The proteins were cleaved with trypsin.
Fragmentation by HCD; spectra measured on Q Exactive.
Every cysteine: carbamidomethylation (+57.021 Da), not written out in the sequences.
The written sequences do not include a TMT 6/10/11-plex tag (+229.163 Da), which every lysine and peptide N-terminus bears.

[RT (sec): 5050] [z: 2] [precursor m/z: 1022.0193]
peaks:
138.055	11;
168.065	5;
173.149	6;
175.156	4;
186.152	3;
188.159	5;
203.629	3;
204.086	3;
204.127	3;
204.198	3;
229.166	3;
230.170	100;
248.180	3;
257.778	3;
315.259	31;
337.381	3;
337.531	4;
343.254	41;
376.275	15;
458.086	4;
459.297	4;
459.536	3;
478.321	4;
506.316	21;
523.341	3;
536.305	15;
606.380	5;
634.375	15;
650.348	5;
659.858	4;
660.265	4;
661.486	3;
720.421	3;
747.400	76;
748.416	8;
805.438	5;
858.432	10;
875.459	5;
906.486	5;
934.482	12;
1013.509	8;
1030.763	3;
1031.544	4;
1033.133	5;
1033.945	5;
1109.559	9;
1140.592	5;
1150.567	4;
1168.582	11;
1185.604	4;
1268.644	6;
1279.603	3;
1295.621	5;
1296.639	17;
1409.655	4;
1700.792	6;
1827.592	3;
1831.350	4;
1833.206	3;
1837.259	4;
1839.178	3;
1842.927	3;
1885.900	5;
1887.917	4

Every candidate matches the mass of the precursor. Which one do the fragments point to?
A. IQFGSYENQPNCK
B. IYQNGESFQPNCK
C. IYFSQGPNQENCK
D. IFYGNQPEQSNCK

Best fit: B
The number of matched b and y ions is 9 for A, 17 for B, 6 for C and 5 for D.

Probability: 99%
Fragment matches: 230.170 (cleaved tag), 315.259 (a1), 343.254 (b1), 376.275 (y1), 478.321 (a2), 506.316 (b2), 536.305 (y2), 606.380 (a3), 634.375 (b3), 650.348 (y3), 720.421 (a4), 747.400 (y4), 748.416 (b4), 805.438 (b5), 858.432 (y5-17), 875.459 (y5), 906.486 (a6), 934.482 (b6), 1013.509 (p-17(2+)), 1109.559 (y7), 1140.592 (a8), 1150.567 (b8-18), 1168.582 (b8), 1268.644 (a9), 1279.603 (b9-17), 1295.621 (y9), 1296.639 (b9), 1409.655 (y10), 1700.792 (y12)